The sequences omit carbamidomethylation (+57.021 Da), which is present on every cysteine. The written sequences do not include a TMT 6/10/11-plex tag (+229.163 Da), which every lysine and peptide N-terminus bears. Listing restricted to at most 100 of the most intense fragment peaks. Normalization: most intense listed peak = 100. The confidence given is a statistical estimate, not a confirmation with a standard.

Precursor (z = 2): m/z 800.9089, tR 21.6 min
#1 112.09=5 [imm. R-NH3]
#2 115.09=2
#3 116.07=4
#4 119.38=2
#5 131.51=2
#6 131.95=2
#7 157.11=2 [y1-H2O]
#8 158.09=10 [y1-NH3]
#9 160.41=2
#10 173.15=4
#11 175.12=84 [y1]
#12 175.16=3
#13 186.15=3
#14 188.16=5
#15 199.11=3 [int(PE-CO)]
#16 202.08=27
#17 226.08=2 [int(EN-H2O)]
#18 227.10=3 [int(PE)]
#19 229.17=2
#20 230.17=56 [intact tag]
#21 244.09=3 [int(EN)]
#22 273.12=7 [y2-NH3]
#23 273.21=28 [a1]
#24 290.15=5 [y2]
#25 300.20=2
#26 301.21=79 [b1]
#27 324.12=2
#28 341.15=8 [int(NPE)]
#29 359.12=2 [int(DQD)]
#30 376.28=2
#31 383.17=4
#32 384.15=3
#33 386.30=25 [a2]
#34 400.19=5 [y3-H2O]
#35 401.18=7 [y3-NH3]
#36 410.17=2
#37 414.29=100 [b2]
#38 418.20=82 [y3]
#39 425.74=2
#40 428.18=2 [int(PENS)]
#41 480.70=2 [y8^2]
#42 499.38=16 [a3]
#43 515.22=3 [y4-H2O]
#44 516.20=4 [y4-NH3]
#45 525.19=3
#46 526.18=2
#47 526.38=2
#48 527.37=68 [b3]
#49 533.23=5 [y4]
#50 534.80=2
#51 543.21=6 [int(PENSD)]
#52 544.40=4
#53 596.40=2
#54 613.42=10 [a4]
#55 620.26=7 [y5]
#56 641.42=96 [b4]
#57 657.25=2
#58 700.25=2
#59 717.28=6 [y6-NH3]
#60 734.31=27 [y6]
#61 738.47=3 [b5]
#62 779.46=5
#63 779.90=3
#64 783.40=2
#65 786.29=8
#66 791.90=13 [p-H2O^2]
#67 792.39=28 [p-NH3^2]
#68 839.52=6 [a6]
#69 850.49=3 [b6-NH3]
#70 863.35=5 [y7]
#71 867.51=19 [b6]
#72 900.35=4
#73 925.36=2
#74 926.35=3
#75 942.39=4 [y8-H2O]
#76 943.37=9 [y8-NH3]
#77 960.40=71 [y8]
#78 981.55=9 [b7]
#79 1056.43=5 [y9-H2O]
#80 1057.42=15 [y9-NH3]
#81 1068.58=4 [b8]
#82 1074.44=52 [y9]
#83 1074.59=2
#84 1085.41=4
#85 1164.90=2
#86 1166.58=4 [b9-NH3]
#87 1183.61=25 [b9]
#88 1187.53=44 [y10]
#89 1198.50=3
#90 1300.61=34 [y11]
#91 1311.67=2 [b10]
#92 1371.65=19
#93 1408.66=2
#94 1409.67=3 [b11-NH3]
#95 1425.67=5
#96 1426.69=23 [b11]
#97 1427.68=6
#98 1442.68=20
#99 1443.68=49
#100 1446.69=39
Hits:
* ALINPENSDQDR | high, 99%
Elemental formula: C63[13C]4H110N19[15N]O25
Theoretical neutral mass: 1599.8056 Da
Explained intensity: 81%
Bond coverage: 11 of 11
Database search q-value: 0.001
Protein match: 5-carboxymethyl-2-hydroxymuconate Delta-isomerase (EU348_01270, A0A411DHJ0)

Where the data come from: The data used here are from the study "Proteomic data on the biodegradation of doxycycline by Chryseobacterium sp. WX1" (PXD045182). This one is from Chryseobacterium sp. P567. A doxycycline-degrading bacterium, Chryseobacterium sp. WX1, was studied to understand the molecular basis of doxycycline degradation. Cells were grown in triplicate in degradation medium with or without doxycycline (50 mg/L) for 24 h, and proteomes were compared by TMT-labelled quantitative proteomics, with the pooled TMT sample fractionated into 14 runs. Recorded for this sample: strain: WX1; material: cells; time: 24 h; medium: doxycycline degradation medium. The protease here was trypsin. For these measurements the instrument was Orbitrap Exploris 480 and fragmentation was done by HCD.